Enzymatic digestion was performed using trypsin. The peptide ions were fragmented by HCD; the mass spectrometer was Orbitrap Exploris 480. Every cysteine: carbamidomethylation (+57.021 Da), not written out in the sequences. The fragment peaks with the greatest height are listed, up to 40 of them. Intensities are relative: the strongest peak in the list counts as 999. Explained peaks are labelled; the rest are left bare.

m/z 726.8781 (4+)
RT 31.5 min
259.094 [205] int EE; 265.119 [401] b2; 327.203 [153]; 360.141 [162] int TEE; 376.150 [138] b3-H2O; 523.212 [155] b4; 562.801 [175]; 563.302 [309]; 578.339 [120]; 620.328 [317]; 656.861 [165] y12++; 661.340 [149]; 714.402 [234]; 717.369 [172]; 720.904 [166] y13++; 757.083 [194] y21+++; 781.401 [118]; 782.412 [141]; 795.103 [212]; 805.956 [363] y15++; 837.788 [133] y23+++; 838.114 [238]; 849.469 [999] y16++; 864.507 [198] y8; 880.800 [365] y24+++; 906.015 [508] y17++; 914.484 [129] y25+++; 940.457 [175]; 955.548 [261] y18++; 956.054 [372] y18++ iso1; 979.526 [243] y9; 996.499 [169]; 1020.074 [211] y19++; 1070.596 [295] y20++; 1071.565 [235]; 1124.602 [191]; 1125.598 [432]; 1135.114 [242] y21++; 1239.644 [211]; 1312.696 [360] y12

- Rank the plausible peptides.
  YTEEIETEVISGLKPHVDGYGLTVVR, probability 0.99

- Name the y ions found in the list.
  y8, y9, y12, y13, y15, y16, y17, y18, y19, y20, y21, y23, y24 and y25.

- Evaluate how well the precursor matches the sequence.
  Error in ppm: -2.9 (calculated m/z 726.8802).